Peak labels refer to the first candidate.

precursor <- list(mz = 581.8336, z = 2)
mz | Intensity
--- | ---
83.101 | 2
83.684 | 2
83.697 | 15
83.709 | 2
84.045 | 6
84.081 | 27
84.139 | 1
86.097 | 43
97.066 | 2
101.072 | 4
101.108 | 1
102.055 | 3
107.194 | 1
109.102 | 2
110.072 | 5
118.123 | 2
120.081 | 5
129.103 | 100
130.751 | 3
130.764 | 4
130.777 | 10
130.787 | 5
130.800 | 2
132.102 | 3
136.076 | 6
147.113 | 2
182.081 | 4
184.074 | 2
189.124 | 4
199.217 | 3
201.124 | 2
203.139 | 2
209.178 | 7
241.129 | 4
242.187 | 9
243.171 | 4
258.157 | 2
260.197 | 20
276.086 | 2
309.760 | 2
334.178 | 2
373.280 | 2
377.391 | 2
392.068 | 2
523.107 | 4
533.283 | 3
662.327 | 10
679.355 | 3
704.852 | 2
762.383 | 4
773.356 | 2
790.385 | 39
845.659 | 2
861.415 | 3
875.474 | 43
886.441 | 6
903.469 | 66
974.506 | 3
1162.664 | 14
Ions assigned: 132.102 [y1], 260.197 [y2], 373.280 [y3], 258.157 [b2], 533.283 [b4], 662.327 [b5], 790.385 [b6], 903.469 [b7], 242.187 [y2-H2O], 243.171 [y2-NH3], 241.129 [b2-NH3], 773.356 [b6-NH3], 886.441 [b7-NH3], 875.474 [a7], 1162.664 [precursor], 84.045 [immonium E-H2O], 84.081 [immonium K-NH3], 86.097 [immonium L/I], 101.072 [immonium Q], 101.108 [immonium K], 102.055 [immonium E], 120.081 [immonium F]
Plausible peptides: {"TRFQEQLKL": "almost certain, 99%"}
Modifications: none
Formula: C52H87N15O15
Precursor error: +1.8 ppm
Matched intensity: 59%
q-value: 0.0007
Species: Homo sapiens
Observed mass: 1161.653 Da

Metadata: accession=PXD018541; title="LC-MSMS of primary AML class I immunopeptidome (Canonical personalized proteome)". Sample from Homo sapiens. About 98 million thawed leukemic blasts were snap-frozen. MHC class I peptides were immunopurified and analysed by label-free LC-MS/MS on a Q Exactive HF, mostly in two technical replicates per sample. Sample details: material: leukemic blasts; clinical group: acute myeloid leukemia; extract: MHC class I peptides. Undigested sample; no protease applied. Recorded on Q Exactive HF.